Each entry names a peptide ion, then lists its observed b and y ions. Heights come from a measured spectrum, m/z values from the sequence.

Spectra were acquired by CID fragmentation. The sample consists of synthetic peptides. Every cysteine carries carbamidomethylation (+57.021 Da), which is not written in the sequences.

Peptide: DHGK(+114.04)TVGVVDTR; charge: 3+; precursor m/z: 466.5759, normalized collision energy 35
175.119	2	y1
245.635	3	y4++
253.093	10	b2
276.167	68	y2
276.630	6	b4++
295.169	3	y5++
310.115	3	b3
323.680	4	y6++
327.154	5	b5++
373.214	7	y7++
376.688	62	b6++
391.194	28	y3
405.199	11	b7++
423.738	6	y8++
454.733	100	b8++
490.262	63	y4
504.267	22	b9++
544.807	5	y9++
552.253	18	b4
561.781	63	b10++
573.317	12	y10++
589.330	15	y5
612.304	2	b11++
646.352	80	y6
653.300	4	b5
745.420	3	y7
752.369	10	b6
809.390	2	b7
846.468	1	y8
908.458	2	b8

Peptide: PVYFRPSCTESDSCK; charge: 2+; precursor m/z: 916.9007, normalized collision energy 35
307.143	7	y2
360.192	9	b3
394.175	36	y3
424.227	4	b7++
493.681	4	y8++
504.242	2	b8++
507.260	7	b4
509.202	9	y4
537.197	4	y9++
554.766	4	b9++
585.724	2	y10++
596.234	27	y5
619.287	9	b10++
663.361	47	b5
720.317	22	b12++
725.277	16	y6
737.308	13	y12++
760.414	16	b6
763.833	9	b13++
818.840	40	y13++
826.325	20	y7
843.848	20	b14++
847.446	13	b7
868.374	29	y14++
986.355	11	y8
1007.477	11	b8
1073.387	7	y9
1108.524	13	b9
1170.440	60	y10
1237.567	42	b10
1324.599	7	b11
1326.541	9	y11
1439.626	100	b12
1473.610	9	y12
1526.658	20	b13
1636.673	4	y13
1686.689	9	b14

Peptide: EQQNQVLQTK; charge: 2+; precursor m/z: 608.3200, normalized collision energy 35
248.160	39	y2
258.108	4	b2
358.719	19	y6++
376.219	59	y3
386.167	1	b3
479.769	22	y8++
489.303	100	y4
500.210	1	b4
543.799	2	y9++
588.372	53	y5
628.269	2	b5
716.430	18	y6
727.337	6	b6
830.473	30	y7
840.421	8	b7
958.532	17	y8
968.480	8	b8
1069.527	3	b9

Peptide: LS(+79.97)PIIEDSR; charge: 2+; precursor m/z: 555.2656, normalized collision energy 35
262.151	5	y2
281.090	1	b2
415.224	2	y7++
491.227	1	b4
498.724	1	y8++
506.221	100	y4
619.305	2	y5
829.441	4	y7
848.380	1	b7

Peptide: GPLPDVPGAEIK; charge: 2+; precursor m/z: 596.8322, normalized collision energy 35
260.197	2	y2
268.166	16	b3
463.253	46	y9++
480.245	2	b5
519.795	16	y10++
579.314	11	b6
614.351	18	y6
713.419	5	y7
828.446	3	y8
925.499	100	y9
933.468	4	b10
1038.583	4	y10
1046.552	1	b11

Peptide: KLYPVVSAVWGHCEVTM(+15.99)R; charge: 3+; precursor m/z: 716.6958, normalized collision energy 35
242.186	3	b2
261.639	1	y4++
326.160	5	y5++
394.239	2	b7++
405.250	7	b3
406.175	2	y6++
423.202	3	y3
429.758	3	b8++
474.705	6	y7++
479.292	1	b9++
502.302	3	b4
503.216	4	y8++
522.270	3	y4
572.332	3	b10++
596.255	7	y9++
600.842	1	b11++
601.371	5	b5
645.790	5	y10++
651.313	7	y5
669.372	9	b12++
681.308	15	y11++
700.439	13	b6
724.824	5	y12++
749.387	2	b13++
774.358	10	y13++
787.471	3	b7
811.344	10	y6
813.909	5	b14++
823.893	6	y14++
858.508	6	b8
863.443	8	b15++
872.419	100	y15++
913.967	2	b16++
948.403	6	y7
953.951	76	y16++
957.577	6	b9
987.484	2	b17++
1005.424	7	y8
1010.493	66	y17++
1143.656	2	b10
1191.503	6	y9
1200.678	3	b11
1290.572	2	y10